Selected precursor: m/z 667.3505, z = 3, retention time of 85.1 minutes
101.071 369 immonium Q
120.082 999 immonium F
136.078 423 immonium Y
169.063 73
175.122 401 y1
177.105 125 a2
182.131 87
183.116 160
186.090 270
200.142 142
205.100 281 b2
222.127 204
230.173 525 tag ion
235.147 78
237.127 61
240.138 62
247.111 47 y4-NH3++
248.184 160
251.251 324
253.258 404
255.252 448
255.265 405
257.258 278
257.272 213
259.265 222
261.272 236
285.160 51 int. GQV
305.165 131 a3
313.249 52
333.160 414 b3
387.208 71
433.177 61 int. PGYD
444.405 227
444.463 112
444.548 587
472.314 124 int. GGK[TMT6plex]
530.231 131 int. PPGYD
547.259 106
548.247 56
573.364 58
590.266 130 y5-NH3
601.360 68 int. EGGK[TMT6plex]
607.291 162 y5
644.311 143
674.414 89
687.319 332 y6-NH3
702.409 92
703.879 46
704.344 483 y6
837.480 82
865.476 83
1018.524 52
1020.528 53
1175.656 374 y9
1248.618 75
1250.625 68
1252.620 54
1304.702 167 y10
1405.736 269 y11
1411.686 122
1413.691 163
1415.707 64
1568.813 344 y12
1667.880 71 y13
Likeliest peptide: FGQVYTEGGK[TMT6plex]PPGYDR [90%]
Calculated mass: 1999.0002 Da; Precursor mass error: +14.7 ppm; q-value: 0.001; Order not fixed by the main ion series: F1-G2, G8-K10, P12-D15

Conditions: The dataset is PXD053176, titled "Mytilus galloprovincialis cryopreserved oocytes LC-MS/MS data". The sample derives from Mytilus galloprovincialis. Sample details: material: oocytes; multiplexed conditions: seawater control, DMSO 1.5 M, ethylene glycol 1.5 M, each cryoprotectant with flash freezing or monitored slow freezing; fraction: 8. The sample was digested using trypsin. The mass spectrometer used for acquisition was LTQ Orbitrap Elite.